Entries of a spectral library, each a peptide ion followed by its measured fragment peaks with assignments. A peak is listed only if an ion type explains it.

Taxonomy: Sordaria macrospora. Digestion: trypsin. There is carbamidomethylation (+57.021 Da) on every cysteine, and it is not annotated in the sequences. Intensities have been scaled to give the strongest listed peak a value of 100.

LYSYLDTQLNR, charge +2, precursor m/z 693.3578
136.076 , 70 "immonium Y"
175.119 , 7 "y1"
223.108 , 14 "int(YS-CO)"
233.092 , 1 "int(YS-H2O)"
249.160 , 82 "a2"
251.103 , 15 "int(YS)"
272.135 , 2 "y2-NH3"
277.154 , 30 "b2"
289.161 , 8 "y2"
346.175 , 18 "b3-H2O"
364.186 , 17 "b3"
385.217 , 2 "y3-NH3"
402.243 , 6 "y3"
509.239 , 1 "b4-H2O"
530.304 , 6 "y4"
614.329 , 1 "y5-NH3"
631.352 , 40 "y5"
728.364 , 3 "y6-H2O"
729.350 , 2 "y6-NH3"
746.380 , 51 "y6"
841.454 , 2 "y7-H2O"
859.459 , 49 "y7"
1022.525 , 28 "y8"
1091.541 , 4 "y9-H2O"
1092.531 , 2 "y9-NH3"
1109.557 , 100 "y9"
1272.615 , 7 "y10"
Confidence: 99%